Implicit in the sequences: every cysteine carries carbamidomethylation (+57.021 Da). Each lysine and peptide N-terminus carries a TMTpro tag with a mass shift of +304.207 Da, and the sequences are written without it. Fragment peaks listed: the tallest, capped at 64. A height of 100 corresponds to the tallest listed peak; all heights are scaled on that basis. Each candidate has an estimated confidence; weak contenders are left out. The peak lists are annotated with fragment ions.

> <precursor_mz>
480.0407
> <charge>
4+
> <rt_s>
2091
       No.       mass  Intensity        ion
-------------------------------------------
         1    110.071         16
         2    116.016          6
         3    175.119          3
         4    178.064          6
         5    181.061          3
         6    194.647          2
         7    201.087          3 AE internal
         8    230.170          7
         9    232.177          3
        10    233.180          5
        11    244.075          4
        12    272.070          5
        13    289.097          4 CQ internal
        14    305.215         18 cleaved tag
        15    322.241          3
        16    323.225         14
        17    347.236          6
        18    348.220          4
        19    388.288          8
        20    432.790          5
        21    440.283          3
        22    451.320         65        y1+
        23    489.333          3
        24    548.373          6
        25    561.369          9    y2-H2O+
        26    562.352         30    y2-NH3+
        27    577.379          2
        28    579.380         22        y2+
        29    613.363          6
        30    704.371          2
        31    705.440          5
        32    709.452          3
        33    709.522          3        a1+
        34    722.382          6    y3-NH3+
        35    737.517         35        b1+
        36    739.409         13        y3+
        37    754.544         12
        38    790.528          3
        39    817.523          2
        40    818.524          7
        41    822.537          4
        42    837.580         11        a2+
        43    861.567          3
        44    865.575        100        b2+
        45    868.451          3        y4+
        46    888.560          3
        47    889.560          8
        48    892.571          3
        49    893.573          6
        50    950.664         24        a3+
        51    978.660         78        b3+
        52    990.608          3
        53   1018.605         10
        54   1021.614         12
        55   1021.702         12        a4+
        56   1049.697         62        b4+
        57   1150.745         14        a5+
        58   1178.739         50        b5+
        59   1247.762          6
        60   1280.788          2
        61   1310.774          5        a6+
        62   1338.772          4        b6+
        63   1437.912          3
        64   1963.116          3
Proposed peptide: KQLAECQK (99%)
Mods: only the fixed ones
Molecular formula: C65[13C]21H148N16[15N]6O23S
Mass error: +0.1 ppm
Intensity explained: 72%
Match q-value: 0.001
Species: Rattus norvegicus
Order taken from the database: none

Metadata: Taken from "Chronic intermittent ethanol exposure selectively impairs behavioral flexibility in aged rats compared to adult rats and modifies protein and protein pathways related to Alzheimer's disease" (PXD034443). The sample analysed here came from Rattus norvegicus. Experimental condition: material: hippocampus; time: aged (70 weeks old at start); tmt mix: ethanol gavage and water gavage rats; fraction: 12. Digest: trypsin. These spectra were measured on Q Exactive HF.